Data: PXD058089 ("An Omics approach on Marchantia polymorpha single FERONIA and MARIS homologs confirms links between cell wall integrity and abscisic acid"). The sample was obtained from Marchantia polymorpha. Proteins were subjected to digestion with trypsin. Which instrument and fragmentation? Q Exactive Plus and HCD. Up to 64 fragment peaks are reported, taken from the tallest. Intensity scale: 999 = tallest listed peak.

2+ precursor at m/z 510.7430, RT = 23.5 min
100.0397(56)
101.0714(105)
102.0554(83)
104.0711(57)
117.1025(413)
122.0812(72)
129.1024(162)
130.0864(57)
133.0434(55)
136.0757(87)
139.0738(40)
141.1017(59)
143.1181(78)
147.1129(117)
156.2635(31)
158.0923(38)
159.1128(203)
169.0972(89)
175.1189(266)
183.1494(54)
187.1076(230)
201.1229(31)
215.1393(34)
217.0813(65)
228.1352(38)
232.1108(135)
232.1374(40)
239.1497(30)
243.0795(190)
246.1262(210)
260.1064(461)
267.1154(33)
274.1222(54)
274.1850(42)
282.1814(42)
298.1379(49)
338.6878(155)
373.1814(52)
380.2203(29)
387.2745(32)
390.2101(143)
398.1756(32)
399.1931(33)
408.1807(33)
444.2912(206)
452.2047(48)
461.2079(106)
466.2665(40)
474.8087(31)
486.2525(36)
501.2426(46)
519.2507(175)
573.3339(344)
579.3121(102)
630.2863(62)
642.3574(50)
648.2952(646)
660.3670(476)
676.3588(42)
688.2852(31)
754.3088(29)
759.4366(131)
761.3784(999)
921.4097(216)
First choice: VC(+57.02)IEESQR
P(correct): 99%
Mods: carbamidomethylation on C2
Chemical formula: C40H69N13O16S
Monoisotopic mass: 1019.4706 Da
Explained intensity: 49%
Bonds covered: 6 of 7
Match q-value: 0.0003
Labelled peaks:
175.1189: y1 +R
390.2101: y3 +SQ
519.2507: y4 +E
648.2952: y5 +E
761.3784: y6 +I
921.4097: y7 +C(+57.02)
461.2079: y7 2+
260.1064: b2 +VC(+57.02)
158.0923: y1-NH3
373.1814: y3-NH3
501.2426: y4-H2O
630.2863: y5-H2O
452.2047: y7-H2O 2+
232.1108: a2
217.0813: internal ES
246.1262: internal C(+57.02)I-CO
274.1222: internal C(+57.02)I
101.0714: imm. Q
102.0554: imm. E
133.0434: imm. C(cam)